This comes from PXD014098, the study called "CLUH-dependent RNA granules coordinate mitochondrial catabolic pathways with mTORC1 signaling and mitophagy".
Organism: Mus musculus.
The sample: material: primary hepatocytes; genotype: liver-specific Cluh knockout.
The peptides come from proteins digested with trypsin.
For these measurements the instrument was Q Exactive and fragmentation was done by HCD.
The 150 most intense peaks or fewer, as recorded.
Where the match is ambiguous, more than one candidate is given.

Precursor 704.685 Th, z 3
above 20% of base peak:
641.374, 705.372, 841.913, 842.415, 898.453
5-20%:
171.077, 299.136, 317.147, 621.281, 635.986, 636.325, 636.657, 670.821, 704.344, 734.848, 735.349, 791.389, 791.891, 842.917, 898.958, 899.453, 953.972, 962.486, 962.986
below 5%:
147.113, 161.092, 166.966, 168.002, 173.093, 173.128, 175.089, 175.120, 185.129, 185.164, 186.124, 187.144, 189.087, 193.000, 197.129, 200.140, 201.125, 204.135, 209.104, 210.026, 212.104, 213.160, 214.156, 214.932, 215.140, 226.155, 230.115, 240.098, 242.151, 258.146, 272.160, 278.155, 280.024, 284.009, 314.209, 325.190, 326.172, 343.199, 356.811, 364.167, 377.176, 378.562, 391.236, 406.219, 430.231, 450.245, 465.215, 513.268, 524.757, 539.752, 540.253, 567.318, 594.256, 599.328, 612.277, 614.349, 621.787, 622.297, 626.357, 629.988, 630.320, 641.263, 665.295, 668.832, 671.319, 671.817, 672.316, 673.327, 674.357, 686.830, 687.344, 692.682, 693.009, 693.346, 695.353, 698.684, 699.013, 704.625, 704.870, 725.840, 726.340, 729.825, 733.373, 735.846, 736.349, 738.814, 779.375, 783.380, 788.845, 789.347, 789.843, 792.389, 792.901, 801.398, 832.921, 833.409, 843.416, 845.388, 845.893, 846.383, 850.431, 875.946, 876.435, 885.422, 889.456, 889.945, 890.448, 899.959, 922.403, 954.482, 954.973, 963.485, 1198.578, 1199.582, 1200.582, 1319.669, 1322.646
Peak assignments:
y_1 +K: 147.113
y_2 +G: 204.135
y_3 +C[Carbamidomethyl]: 364.167
y_4 +T: 465.215
y_5 +E: 594.256
y_6 +A: 665.295
y_8 +EQ: 922.403
y_9++ +R: 539.752
y_10++ +Y: 621.281
y_11++ +V: 670.821
y_12++ +Q: 734.848
y_13++ +L: 791.389
y_14++ +T: 841.913
y_15++ +L: 898.453
y_16++ +Q: 962.486
b_2 +ST: 189.087
b_3 +Q: 317.147
b_4 +L: 430.231
y_2-H2O: 186.124
y_10-H2O++: 612.277
y_12-H2O++: 725.840
y_14-NH3++: 833.409
y_15-H2O++: 889.456
y_15-NH3++: 889.945
y_16-NH3++: 953.972
b_2-H2O: 171.077
b_3-H2O: 299.136
b_5-H2O: 513.268
b_6-H2O: 626.357
a_2: 161.092
p-H2O+++: 698.684
p-NH3+++: 699.013
int(LT-CO): 187.144
int(LT-H2O): 197.129
int(TQ-H2O): 212.104
int(QL-CO): 214.156
int(LT): 215.140
int(TQ): 230.115
int(QL): 242.151
int(TQL-H2O): 325.190
int(TQL): 343.199
y_9++ isotope: 540.253
y_10++ isotope: 621.787
y_11++ isotope: 671.319
y_11++ 2nd isotope: 671.817
y_11++ 3rd isotope: 672.316
y_12-H2O++ isotope: 726.340
y_12++ isotope: 735.349
y_12++ 2nd isotope: 735.846
y_12++ 3rd isotope: 736.349
y_13++ isotope: 791.891
y_13++ 2nd isotope: 792.389
y_14++ isotope: 842.415
y_14++ 2nd isotope: 842.917
y_14++ 3rd isotope: 843.416
y_15-NH3++ isotope: 890.448
y_15++ isotope: 898.958
y_15++ 2nd isotope: 899.453
y_15++ 3rd isotope: 899.959
y_16++ isotope: 962.986
y_16++ 2nd isotope: 963.485
Match: STQLTLQVYREQAETC[Carbamidomethyl]GK
Posterior probability: 99%
Molecular formula: C88H146N26O32S
Theoretical neutral mass: 2111.0317 Da
Explained intensity: 55%
Taxon: Mus musculus
Precursor neutral mass: 2111.033 Da